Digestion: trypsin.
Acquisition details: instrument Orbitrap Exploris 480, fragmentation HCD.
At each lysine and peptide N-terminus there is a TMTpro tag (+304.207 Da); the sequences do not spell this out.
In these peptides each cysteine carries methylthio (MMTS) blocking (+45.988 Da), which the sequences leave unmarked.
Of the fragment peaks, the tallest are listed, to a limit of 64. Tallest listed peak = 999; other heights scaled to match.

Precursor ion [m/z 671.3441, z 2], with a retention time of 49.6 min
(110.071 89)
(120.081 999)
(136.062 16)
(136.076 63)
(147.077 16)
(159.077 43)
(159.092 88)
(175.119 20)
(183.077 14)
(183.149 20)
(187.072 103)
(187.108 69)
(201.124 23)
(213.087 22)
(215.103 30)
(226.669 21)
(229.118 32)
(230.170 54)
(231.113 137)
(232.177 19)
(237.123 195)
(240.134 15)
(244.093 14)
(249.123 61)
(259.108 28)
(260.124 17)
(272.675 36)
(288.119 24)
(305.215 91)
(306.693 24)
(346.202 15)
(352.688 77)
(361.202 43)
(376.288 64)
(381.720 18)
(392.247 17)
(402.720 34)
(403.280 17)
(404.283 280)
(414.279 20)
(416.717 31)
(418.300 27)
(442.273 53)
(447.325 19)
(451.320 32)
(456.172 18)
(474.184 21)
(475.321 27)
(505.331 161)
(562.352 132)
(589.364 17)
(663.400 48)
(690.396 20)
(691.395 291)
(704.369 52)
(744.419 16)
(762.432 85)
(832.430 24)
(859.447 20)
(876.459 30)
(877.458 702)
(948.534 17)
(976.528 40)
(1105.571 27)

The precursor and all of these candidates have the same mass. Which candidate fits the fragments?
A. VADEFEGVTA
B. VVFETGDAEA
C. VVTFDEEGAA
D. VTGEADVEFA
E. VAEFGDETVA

Pick D, VTGEADVEFA. b and y ions matched in the spectrum: 2 for A, 1 for B, 1 for C, 9 for D and 2 for E.

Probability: 99%
Assigned peaks: 237.123 -> y2 +FA, 404.283 -> b1 +V, 505.331 -> b2 +T, 562.352 -> b3 +G, 691.395 -> b4 +E, 762.432 -> b5 +A, 877.458 -> b6 +D, 976.528 -> b7 +V, 1105.571 -> b8 +E, 744.419 -> b5-H2O, 859.447 -> b6-H2O, 376.288 -> a1, 663.400 -> a4, 948.534 -> a7, 159.077 -> internal TG, 187.072 -> internal GE, 187.108 -> internal DV-CO, 201.124 -> internal VE-CO, 215.103 -> internal DV, 229.118 -> internal VE, 288.119 -> internal TGE, 120.081 -> immonium F, 305.215 -> whole tag